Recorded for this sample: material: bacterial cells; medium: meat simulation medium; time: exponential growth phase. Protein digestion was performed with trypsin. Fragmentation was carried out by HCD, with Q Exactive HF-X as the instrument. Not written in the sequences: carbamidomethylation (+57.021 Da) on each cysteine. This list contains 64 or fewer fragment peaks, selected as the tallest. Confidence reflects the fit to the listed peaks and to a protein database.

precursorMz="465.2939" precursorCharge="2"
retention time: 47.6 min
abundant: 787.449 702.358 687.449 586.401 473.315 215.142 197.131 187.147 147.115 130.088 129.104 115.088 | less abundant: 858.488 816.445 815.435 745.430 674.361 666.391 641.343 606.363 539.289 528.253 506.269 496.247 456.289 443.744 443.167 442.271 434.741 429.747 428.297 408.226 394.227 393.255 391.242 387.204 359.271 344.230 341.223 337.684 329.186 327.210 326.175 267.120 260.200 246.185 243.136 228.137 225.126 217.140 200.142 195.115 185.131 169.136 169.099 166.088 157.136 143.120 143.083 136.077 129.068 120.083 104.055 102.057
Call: EITINLVK
Reliability: 99%
Theoretical neutral mass: 928.5593 Da | Error: +15.0 ppm | Matched intensity: 44% | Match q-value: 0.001 | Precursor neutral mass: 928.573 Da
Fragment matches:
- a(1), 102.06
- y(1)-H2O, 129.10
- y(1)-NH3, 130.09
- y(1), 147.12
- a(2), 215.14
- b(2)-H2O, 225.13
- b(2), 243.14
- y(2), 246.19
- b(3)-H2O, 326.18
- int NLV, 327.21
- int TIN, 329.19
- int INL, 341.22
- y(6)++, 344.23
- y(3), 359.27
- int ITIN, 442.27
- p-H2O++, 456.29
- y(4), 473.32
- y(5), 586.40
- b(6)-H2O, 666.39
- y(6), 687.45